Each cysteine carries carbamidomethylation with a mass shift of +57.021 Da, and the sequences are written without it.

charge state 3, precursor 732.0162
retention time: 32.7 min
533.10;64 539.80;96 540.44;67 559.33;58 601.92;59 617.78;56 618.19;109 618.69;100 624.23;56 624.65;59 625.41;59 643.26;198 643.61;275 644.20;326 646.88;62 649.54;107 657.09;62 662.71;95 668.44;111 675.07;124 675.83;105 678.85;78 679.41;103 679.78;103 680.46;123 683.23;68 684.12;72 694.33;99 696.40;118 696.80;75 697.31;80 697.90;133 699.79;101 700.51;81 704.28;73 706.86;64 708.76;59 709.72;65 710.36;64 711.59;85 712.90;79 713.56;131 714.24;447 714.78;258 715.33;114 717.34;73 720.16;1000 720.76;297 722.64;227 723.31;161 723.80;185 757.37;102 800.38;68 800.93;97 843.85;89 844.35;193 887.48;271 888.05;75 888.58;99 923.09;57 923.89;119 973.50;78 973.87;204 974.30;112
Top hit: FTTASSSSPASPSYYNKPSSK
Confidence: 90%
Mods: none
Formula: C96H144N24O35
Precursor error: +1.9 ppm
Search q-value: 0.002
Precursor neutral mass: 2193.027 Da
Order not fixed by the main ion series: F1-T2, P9-K21
Labelled peaks:
533.10;64 [?] 539.80;96 [?] 540.44;67 [?] 559.33;58 [?] 601.92;59 [?] 617.78;56 [?] 618.19;109 [?] 618.69;100 [?] 624.23;56 [?] 624.65;59 [?] 625.41;59 [?] 643.26;198 [?] 643.61;275 [?] 644.20;326 [?] 646.88;62 [?] 649.54;107 [?] 657.09;62 [?] 662.71;95 [?] 668.44;111 [?] 675.07;124 [?] 675.83;105 [?] 678.85;78 [?] 679.41;103 [?] 679.78;103 [?] 680.46;123 [?] 683.23;68 [?] 684.12;72 [?] 694.33;99 [?] 696.40;118 [?] 696.80;75 [?] 697.31;80 [?] 697.90;133 [?] 699.79;101 [?] 700.51;81 [?] 704.28;73 [?] 706.86;64 [?] 708.76;59 [?] 709.72;65 [?] 710.36;64 [?] 711.59;85 [?] 712.90;79 [?] 713.56;131 [y13^2+] 714.24;447 [?] 714.78;258 [?] 715.33;114 [?] 717.34;73 [?] 720.16;1000 [?] 720.76;297 [?] 722.64;227 [?] 723.31;161 [?] 723.80;185 [?] 757.37;102 [?] 800.38;68 [y15^2+] 800.93;97 [?] 843.85;89 [y16^2+] 844.35;193 [?] 887.48;271 [y17^2+] 888.05;75 [?] 888.58;99 [?] 923.09;57 [y18^2+] 923.89;119 [?] 973.50;78 [y19^2+] 973.87;204 [?] 974.30;112 [?]

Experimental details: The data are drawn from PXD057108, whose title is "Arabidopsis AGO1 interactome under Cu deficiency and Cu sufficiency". Taxonomy: Arabidopsis thaliana. Recorded for this sample: strain: Col-0; material: seedlings; time: 12 days growth; extract: Strep-Tactin affinity purification of TST-AGO1 complexes. Digestion enzyme: trypsin. Tandem mass spectra were obtained on Orbitrap Fusion by means of CID fragmentation. The fragment scans are low resolution (about ±0.5 m/z).